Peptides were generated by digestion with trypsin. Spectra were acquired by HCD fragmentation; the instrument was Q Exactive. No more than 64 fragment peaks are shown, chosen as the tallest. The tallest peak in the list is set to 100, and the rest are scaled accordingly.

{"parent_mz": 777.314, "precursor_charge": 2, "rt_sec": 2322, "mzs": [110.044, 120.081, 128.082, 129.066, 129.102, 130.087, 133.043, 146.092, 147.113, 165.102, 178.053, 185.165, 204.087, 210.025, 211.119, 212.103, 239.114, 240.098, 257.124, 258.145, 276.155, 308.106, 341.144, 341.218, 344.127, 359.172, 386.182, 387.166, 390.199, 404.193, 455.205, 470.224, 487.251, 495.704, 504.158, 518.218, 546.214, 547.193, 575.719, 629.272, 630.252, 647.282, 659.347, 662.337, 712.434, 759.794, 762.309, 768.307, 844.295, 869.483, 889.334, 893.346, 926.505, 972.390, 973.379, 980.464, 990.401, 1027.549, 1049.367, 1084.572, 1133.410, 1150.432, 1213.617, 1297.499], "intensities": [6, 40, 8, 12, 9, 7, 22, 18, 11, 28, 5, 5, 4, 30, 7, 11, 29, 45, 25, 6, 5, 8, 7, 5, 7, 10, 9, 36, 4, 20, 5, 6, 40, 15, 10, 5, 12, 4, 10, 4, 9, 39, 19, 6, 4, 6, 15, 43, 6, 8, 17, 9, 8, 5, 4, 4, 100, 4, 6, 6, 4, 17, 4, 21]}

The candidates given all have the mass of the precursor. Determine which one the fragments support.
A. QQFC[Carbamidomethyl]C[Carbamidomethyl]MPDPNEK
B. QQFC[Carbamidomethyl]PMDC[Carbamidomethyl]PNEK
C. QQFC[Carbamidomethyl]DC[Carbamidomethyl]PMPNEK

B, sequence QQFC[Carbamidomethyl]PMDC[Carbamidomethyl]PNEK. Count of matched b and y ions: 11 for A, 14 for B and 11 for C.

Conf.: secure
Annotation:
120.081: F immonium
129.102: y1-H2O
130.087: y1-NH3
133.043: C(cam) immonium
147.113: y1
212.103: internal-PN
239.114: b2-H2O
240.098: b2-NH3
257.124: b2
258.145: y2-H2O
276.155: y2
308.106: internal-FC[Carbamidomethyl]
341.144: internal-PNE
344.127: internal-PMD
386.182: b3-H2O
387.166: b3-NH3
390.199: y3
404.193: b3
470.224: y4-NH3
487.251: y4
495.704: y8 2+
504.158: internal-C[Carbamidomethyl]PMD
546.214: b4-H2O
547.193: b4-NH3
575.719: y9 2+
629.272: y5-H2O
630.252: y5-NH3
647.282: y5
762.309: y6
768.307: precursor-H2O 2+
889.334: b7-H2O
893.346: y7
972.390: y8-H2O
973.379: y8-NH3
990.401: y8
1049.367: b8-H2O
1133.410: y9-NH3
1150.432: y9
1297.499: y10